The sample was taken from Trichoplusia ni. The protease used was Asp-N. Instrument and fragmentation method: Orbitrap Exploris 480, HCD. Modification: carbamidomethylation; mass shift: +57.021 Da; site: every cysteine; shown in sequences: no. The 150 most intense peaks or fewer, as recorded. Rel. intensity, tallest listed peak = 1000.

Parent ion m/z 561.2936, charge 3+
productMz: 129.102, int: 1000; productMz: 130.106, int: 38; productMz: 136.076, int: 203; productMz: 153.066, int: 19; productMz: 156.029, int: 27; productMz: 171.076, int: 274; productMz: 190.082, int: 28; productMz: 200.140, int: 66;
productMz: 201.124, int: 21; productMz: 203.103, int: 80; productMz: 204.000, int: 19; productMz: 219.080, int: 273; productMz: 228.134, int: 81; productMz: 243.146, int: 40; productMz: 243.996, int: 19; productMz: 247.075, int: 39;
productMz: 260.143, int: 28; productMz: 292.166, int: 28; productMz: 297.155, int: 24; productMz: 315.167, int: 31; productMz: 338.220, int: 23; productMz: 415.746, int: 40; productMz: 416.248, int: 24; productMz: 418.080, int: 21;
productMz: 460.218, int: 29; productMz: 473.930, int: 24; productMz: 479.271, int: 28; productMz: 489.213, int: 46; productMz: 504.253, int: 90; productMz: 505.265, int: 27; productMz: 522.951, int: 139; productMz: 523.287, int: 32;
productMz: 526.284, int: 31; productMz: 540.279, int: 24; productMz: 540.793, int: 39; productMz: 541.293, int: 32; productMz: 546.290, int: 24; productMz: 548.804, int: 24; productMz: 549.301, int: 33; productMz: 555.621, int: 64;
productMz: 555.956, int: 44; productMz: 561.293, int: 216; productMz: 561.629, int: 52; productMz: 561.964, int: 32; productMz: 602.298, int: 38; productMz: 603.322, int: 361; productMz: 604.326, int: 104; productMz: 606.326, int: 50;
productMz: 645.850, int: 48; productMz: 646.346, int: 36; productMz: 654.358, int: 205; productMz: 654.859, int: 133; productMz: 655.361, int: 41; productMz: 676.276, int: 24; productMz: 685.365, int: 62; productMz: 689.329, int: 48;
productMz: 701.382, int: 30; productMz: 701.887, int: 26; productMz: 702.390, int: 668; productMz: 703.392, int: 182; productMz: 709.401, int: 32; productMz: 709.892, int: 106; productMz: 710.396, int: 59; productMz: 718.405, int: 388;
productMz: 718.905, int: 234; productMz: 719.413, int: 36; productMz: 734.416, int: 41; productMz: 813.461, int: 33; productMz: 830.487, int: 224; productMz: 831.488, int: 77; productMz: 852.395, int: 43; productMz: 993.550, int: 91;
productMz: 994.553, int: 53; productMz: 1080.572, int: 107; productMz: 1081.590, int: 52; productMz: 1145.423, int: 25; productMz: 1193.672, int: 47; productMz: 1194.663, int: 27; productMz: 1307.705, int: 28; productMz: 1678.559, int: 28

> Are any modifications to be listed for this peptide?
No, none to report.

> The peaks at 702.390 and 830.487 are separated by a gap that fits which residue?
The residue mass of lysine (K) is 128.095, which matches the gap of 128.097.

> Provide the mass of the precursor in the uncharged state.
1680.859 Da, which is the difference m/z − 1.00728 multiplied by 3.

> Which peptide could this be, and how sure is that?
DMKNLSYKVVRASNG
Posterior probability: 0.99

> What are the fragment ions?
190.082 y2+ +NG; 504.253 y5+ +RAS; 603.322 y6+ +V; 702.390 y7+ +V; 830.487 y8+ +K; 415.746 y8++; 993.550 y9+ +Y; 1080.572 y10+ +S; 540.793 y10++; 1193.672 y11+ +L; 1307.705 y12+ +N; 654.358 y12++; 718.405 y13++ +K; 479.271 y13+++; 522.951 y14+++ +M; 247.075 b2+ +DM; 489.213 b4+ +KN; 602.298 b5+ +L; 689.329 b6+ +S; 852.395 b7+ +Y; 540.279 b9++ +KV; 685.365 y7-NH3+; 813.461 y8-NH3+; 645.850 y12-NH3++; 709.401 y13-H2O++; 709.892 y13-NH3++; 219.080 a2+; 555.621 parent-NH3+++; 561.293 parent+++; 200.140 int NL-CO; 201.124 int LS; 228.134 int NL; 243.146 int KN; 260.143 int MK; 292.166 int YK; 297.155 int NLS-H2O; 315.167 int NLS; 136.076 immonium Y; 416.248 y8++ isotope; 523.287 y14+++ isotope; 541.293 y10++ isotope; 555.956 parent-NH3+++ isotope; 561.629 parent+++ isotope; 561.964 parent+++ 2nd isotope; 604.326 y6+ isotope; 646.346 y12-NH3++ isotope; 654.859 y12++ isotope; 655.361 y12++ 2nd isotope; 703.392 y7+ isotope; 710.396 y13-NH3++ isotope; 718.905 y13++ isotope; 719.413 y13++ 2nd isotope; 831.488 y8+ isotope; 994.553 y9+ isotope